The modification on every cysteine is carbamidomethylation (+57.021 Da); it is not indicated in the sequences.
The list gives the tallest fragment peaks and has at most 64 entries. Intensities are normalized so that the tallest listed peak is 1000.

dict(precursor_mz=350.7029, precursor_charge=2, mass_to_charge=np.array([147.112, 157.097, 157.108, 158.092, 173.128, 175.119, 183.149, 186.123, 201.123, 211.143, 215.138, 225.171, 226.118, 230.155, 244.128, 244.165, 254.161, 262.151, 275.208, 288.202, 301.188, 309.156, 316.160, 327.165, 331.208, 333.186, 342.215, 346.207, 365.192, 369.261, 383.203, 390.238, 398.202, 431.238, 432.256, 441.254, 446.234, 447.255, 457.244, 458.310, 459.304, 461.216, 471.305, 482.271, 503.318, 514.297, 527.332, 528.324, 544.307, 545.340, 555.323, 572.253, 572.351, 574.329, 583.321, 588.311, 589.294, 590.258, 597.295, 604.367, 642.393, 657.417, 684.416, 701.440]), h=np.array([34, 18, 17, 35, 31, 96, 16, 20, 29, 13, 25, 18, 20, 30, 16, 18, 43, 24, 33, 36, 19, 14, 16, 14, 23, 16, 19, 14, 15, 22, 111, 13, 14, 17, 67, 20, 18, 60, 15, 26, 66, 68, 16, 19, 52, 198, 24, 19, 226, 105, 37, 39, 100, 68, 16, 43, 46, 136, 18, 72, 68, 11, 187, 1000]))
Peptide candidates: {"GVPTQAK": "fairly confident, 90%"}
Precursor mass error: -0.4 ppm | Bond coverage: 4 of 6 | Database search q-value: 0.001 | Protein's organism: Homo sapiens | Order not fixed by the main ion series: G1-V2, Q5-A6
Peak assignments:
147.11	y1
346.21	y3
447.26	y4
544.31	y5
157.10	b2
201.12	y2-NH3

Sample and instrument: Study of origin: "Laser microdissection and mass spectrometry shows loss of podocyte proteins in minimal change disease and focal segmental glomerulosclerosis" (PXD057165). The sample originates from Homo sapiens. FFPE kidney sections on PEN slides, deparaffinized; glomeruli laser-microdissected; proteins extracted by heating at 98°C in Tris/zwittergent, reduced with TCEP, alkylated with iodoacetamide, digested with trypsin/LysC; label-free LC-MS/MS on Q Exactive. For digestion, trypsin was used. Measurements were performed with Q Exactive as the instrument.